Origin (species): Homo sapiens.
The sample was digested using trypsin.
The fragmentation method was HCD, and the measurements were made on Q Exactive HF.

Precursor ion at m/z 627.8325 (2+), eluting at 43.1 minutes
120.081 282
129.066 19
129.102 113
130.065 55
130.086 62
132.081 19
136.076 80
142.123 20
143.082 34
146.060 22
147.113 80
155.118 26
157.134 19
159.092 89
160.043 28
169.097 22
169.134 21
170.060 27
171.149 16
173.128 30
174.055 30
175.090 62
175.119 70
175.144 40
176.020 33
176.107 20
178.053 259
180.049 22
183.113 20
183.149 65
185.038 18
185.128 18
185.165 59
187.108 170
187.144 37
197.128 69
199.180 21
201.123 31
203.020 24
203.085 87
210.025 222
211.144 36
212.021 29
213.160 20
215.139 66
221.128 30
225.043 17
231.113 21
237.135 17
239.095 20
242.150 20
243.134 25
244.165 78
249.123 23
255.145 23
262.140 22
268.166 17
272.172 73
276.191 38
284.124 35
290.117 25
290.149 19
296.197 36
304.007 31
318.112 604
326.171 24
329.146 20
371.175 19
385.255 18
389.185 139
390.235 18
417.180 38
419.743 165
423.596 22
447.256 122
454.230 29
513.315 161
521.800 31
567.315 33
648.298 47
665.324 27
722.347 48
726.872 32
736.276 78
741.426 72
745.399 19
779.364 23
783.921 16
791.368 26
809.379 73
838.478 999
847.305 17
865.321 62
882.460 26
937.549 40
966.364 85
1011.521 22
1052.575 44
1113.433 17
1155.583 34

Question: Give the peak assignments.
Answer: 175.119 [y1], 272.172 [y2], 385.255 [y3], 513.315 [y4], 741.426 [y6], 838.478 [y7], 419.743 [y7^2], 937.549 [y8], 1052.575 [y9], 1155.583 [y10], 203.085 [b2], 318.112 [b3], 417.180 [b4], 255.145 [y2-17], 175.090 [a2], 290.117 [a3], 389.185 [a4], 326.171 [int(PLD)], 454.230 [int(PLDQ)], 567.315 [int(PLDQL)]

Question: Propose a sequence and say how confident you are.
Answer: VCDVPLDQLPR (0.99)

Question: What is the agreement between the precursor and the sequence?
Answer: The calculated m/z is 627.8292, so the error is +5.3 ppm.

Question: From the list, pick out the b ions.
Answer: b2, b3 and b4.